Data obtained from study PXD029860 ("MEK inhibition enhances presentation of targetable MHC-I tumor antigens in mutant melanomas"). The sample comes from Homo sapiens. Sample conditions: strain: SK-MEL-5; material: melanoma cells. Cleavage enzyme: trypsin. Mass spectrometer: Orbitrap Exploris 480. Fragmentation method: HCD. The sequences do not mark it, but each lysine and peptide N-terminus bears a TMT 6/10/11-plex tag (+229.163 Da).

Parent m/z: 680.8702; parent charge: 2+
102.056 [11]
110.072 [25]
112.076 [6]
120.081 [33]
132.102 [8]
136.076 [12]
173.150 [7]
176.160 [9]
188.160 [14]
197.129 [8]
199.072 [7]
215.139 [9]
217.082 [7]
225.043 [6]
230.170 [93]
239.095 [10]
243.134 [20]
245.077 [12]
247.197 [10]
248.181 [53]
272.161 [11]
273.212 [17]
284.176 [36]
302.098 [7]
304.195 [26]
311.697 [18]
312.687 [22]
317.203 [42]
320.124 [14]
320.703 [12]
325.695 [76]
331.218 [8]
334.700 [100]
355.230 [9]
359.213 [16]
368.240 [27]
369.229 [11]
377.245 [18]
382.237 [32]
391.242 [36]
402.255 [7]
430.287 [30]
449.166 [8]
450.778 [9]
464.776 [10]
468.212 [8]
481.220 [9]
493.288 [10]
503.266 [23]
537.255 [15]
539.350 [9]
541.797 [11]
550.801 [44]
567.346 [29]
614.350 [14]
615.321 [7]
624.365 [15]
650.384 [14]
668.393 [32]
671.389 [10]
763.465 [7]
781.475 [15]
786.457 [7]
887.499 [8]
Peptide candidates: {"SLHTLFGDEL": "almost certain"}
Chemical formula: C59[13C]4H98N13[15N]O19
Theoretical neutral mass: 1359.7237 Da
Cleavage: one end was not made by the enzyme
Order not fixed by the main ion series: none
Peak assignments: 230.17 = cleaved tag; 550.80 = b8++; 317.20 = b1+; 391.24 = b5++; 120.08 = imm(F); 668.39 = b4+; 382.24 = b5-H2O++; 430.29 = b2+; 567.35 = b3+; 110.07 = imm(H); 243.13 = y2-H2O+; 781.48 = b5+; 650.38 = b4-H2O+; 320.12 = int. FGD; 102.06 = imm(E); 541.80 = b8-H2O++; 464.78 = b6++; 493.29 = b7++; 539.35 = a3+; 132.10 = y1+; 449.17 = int. FGDE; 615.32 = b9++; 763.47 = b5-H2O+; 302.10 = int. GDE